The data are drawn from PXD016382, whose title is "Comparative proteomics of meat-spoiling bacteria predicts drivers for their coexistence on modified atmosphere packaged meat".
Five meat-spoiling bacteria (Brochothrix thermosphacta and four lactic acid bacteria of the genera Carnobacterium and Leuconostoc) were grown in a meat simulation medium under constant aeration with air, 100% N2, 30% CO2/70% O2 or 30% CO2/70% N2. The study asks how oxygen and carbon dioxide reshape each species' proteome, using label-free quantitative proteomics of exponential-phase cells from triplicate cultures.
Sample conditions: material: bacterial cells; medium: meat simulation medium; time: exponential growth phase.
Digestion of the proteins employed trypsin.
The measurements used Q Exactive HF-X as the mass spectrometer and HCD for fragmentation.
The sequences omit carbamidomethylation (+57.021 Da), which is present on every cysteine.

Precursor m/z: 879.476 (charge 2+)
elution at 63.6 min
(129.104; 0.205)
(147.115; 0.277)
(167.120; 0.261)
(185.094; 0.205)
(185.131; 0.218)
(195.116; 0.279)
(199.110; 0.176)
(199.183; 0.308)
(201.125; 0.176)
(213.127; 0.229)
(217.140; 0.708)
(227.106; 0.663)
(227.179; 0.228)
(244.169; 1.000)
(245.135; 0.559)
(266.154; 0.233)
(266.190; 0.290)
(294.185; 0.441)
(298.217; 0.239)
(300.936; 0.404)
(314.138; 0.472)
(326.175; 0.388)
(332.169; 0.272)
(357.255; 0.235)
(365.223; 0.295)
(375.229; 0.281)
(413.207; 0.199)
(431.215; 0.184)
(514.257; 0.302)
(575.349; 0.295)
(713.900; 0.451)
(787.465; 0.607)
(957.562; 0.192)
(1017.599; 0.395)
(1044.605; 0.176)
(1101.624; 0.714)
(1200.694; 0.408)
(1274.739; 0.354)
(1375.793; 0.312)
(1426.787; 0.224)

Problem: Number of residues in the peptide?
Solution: The peptide is 16 residues long.

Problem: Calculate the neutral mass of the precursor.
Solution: Taking the proton mass 1.00728 off the m/z and then multiplying by 2 gives 1756.937 Da.

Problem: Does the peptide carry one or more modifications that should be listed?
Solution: No reportable modification.

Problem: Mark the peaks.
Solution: y1 +K (147.115), y2 +P (244.169), y3 +L (357.255), y6 +PFW (787.465), y8 +GL (957.562), y9 +S (1044.605), y10 +G (1101.624), y11 +V (1200.694), y13 +PE (1426.787), y13++ (713.900), b2 +MI (245.135), b3 +S (332.169), y1-H2O (129.104), a2 (217.140), SP internal (185.094), PE-CO internal (199.110), IS internal (201.125), PE internal (227.106), SPE internal (314.138), PEV internal (326.175), SPEV internal (413.207), PFW internal (431.215)

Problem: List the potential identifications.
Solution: MISPEVGSGLPFWLPK
Estimated probability: 99%

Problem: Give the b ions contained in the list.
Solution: b2 and b3.

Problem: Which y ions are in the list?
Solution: y1, y2, y3, y6, y8, y9, y10, y11 and y13.

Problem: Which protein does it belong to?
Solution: Threonine--tRNA ligase (thrS, A0A2R7ZZW9, Carnobacterium divergens), residues 254 to 269.

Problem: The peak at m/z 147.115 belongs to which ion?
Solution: m/z 147.115 is assigned as y1, that is, the last residue (K), charge 1+.